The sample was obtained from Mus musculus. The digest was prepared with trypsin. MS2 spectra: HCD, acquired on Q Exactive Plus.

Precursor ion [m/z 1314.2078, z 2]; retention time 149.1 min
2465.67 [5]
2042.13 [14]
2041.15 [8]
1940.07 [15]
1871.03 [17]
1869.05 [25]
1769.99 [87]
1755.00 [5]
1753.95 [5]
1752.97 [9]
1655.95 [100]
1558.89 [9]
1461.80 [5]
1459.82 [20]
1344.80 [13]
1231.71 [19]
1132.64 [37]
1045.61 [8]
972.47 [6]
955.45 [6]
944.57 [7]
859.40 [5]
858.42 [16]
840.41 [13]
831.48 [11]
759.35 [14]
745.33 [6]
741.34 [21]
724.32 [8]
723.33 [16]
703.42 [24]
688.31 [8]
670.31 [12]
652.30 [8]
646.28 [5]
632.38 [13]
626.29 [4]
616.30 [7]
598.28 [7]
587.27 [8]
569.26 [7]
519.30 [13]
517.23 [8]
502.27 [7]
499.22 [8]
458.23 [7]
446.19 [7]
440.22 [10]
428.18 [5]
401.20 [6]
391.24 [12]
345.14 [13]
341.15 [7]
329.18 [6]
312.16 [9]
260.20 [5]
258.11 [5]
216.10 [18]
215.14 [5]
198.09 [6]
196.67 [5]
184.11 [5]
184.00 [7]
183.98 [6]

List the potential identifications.
1. EISQETAVNPVDIVSTLQALQMLK (confidence 99%)

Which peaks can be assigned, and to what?
198.09 → int. SQ-H2O
215.14 → a_2
216.10 → int. SQ
258.11 → int. QE
260.20 → y_2
312.16 → b_3-H2O
329.18 → int. ISQ
345.14 → int. SQE
391.24 → y_3
401.20 → int. ETAV
440.22 → b_4-H2O
446.19 → int. SQET
458.23 → b_4
502.27 → y_4-NH3
519.30 → y_4
569.26 → b_5-H2O
587.27 → b_5
632.38 → y_5
670.31 → b_6-H2O
688.31 → b_6
703.42 → y_6
741.34 → b_7-H2O
759.35 → b_7
831.48 → y_7
840.41 → b_8-H2O
858.42 → b_8
944.57 → y_8
972.47 → b_9
1045.61 → y_9
1132.64 → y_10
1231.71 → y_11
1344.80 → y_12
1459.82 → y_13
1558.89 → y_14
1655.95 → y_15
1752.97 → y_16-NH3
1769.99 → y_16
1869.05 → y_17
1940.07 → y_18
2041.15 → y_19